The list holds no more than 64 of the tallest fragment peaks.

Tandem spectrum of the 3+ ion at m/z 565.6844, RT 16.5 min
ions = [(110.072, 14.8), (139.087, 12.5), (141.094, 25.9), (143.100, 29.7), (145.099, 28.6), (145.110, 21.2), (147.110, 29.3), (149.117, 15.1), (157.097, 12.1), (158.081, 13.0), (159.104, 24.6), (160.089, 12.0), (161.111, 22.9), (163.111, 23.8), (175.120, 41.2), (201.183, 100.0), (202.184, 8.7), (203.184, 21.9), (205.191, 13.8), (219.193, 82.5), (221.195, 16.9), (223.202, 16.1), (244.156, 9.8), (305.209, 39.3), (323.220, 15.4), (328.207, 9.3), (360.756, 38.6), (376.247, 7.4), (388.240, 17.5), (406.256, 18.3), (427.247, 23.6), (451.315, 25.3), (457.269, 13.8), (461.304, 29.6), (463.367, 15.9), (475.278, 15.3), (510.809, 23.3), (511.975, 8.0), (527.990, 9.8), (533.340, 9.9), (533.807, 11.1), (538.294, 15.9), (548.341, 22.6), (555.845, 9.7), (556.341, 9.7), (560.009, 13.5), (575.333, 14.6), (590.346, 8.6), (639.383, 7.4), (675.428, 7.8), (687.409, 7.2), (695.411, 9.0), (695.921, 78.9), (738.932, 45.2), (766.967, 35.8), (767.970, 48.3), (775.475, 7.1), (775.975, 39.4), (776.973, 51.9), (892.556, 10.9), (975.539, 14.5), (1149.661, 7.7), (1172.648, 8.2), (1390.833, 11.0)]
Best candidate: IK(itraq8)EQGDK(itraq8)IR - very strong
Calculated mass: 1694.0300 Da
Intensity explained: 20%
Backbone bonds with an ion: 6 of 8
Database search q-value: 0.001
Species: Penaeus vannamei
Precursor neutral mass: 1694.031 Da
Residues the ladder does not order: G5-D6, K7-I8
What each peak is: 175.120 is y1, 360.756 is y3++, 510.809 is y6++, 527.990 is y8+++, 560.009 is prec-NH3+++, 575.333 is y7++, 675.428 is b3, 695.411 is b7-H2O++, 695.921 is b7-NH3++, 892.556 is y5, 975.539 is b6, 1149.661 is y7, 1390.833 is b7-NH3

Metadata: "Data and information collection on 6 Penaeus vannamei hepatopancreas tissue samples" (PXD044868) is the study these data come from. Taxonomy: Penaeus vannamei. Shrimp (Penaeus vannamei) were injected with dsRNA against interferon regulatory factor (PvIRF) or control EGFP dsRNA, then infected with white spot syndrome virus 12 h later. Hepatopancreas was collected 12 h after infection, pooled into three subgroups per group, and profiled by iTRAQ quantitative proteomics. Conditions of this sample: material: hepatopancreas; treatment: white spot syndrome virus infection; time: 12 h post infection. Digestion protease: trypsin. The instrument used was Q Exactive HF.